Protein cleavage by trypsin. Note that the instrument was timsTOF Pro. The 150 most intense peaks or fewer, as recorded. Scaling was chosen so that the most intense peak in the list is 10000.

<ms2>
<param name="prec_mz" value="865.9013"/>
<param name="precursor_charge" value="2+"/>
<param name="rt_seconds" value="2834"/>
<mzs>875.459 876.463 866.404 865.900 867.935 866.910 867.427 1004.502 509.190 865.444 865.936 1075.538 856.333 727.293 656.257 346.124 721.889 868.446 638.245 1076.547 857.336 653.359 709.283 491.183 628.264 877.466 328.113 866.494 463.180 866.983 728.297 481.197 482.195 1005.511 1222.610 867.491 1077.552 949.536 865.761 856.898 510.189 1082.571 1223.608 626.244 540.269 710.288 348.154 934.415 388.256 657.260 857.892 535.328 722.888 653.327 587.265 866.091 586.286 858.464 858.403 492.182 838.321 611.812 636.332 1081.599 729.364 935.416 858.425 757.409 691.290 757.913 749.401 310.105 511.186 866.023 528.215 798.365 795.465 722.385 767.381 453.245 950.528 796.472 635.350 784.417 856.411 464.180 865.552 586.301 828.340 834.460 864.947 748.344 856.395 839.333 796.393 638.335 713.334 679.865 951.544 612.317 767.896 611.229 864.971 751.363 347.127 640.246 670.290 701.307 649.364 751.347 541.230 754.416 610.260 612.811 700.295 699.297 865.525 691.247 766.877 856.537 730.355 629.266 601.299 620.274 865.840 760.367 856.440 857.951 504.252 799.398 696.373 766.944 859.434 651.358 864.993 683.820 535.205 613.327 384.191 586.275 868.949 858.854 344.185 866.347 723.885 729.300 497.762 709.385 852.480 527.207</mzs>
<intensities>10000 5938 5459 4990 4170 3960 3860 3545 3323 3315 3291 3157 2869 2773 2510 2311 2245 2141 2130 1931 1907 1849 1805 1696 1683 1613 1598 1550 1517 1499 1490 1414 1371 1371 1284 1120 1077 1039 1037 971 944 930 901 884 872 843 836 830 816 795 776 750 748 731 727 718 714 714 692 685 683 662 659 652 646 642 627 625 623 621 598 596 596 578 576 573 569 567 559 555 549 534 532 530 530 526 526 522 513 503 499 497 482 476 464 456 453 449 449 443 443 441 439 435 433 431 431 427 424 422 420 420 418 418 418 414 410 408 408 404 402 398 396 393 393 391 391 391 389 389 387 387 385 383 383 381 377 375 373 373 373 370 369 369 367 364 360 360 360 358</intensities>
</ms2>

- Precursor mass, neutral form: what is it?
  1729.788 Da = 2 × (m/z − 1.00728).

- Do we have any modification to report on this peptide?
  No.

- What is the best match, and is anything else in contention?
  1) ETDYFAEPENFLQK: secure

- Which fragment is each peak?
  b3-18 (328.113), b3 (346.124), b3 isotope (347.127), internal FAE (348.154), y3 (388.256), b4-18 (491.183), b4-18 isotope (492.182), b4 (509.190), b4 isotope (510.189), y4 (535.328), internal PENFL (601.299), y10^2+ (611.812), y10^2+ isotope (612.317), a5 (628.264), a5 isotope (629.266), b5-18 (638.245), y5 (649.364), b5 (656.257), b5 isotope (657.260), a6 (699.297), b6-18 (709.283), b6-18 isotope (710.288), b6 (727.293), b6 isotope (728.297), b6 2nd isotope (729.300), a7 (828.340), b7-18 (838.321), b7 (856.333), precursor-18^2+ (856.898), y7-17 (858.425), y7-17 isotope (859.434), precursor^2+ (865.900), y7 (875.459), y7 isotope (876.463), y7 2nd isotope (877.466), y8 (1004.502), y8 isotope (1005.511), y9 (1075.538), y9 isotope (1076.547), y9 2nd isotope (1077.552), y10 (1222.610), y10 isotope (1223.608)

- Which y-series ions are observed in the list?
  y3, y4, y5, y7, y8, y9 and y10.

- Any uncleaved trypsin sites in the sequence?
  The peptide contains none.

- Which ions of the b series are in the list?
  b3, b4, b5, b6 and b7.

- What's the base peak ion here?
  Identity of m/z 875.459: y7 - the last 7 residues (PENFLQK), charge 1+.